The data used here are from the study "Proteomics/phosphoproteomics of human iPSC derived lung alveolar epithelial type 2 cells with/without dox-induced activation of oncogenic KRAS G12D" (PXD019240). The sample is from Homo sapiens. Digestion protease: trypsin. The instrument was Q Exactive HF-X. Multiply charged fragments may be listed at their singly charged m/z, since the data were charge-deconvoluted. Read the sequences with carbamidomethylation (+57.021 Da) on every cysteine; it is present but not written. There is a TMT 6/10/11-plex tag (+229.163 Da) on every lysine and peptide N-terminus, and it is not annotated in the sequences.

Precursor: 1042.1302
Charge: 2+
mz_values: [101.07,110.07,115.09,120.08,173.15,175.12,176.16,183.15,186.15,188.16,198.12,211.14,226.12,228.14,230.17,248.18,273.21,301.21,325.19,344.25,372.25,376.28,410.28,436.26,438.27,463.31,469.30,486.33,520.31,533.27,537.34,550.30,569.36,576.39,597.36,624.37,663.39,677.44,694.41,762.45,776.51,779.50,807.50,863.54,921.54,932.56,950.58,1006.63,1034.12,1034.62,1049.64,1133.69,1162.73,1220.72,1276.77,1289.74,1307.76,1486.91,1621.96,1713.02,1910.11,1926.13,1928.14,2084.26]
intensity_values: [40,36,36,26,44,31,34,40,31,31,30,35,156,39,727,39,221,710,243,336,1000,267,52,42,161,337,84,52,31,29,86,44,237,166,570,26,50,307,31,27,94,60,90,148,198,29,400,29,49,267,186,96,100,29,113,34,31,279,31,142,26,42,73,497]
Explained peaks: 101.07: Q immonium | 183.15: internal-PL-CO | 198.12: internal-PQ-CO | 211.14: internal-PL | 226.12: internal-PQ | 228.14: internal-LN | 230.17: cleaved tag | 273.21: a1 | 301.21: b1 | 325.19: internal-PLN | 344.25: a2 | 372.25: b2 | 376.28: y1 | 436.26: internal-PQPL | 438.27: internal-PLNL | 463.31: y2 | 469.30: b3 | 537.34: internal-PLNLV | 550.30: internal-PQPLN | 569.36: a4 | 576.39: y3 | 597.36: b4 | 624.37: internal-PLNLVS | 663.39: internal-PQPLNL | 677.44: y4 | 694.41: b5 | 776.51: y5 | 779.50: a6 | 807.50: b6 | 863.54: y6 | 921.54: b7 | 932.56: y7-H2O | 950.58: y7 | 1006.63: a8 | 1034.62: b8 | 1049.64: y8 | 1133.69: b9 | 1162.73: y9 | 1220.72: b10 | 1276.77: y10 | 1289.74: b11-H2O | 1307.76: b11 | 1486.91: y12
ID: AAPQPLNLVSSVTLSK
Probability: 99%
Alternative assignments: none close
Monoisotopic mass: 2082.2454 Da; Error: +0.2 ppm; Organism: Homo sapiens; Neutral mass: 2082.246 Da; Order taken from the database: none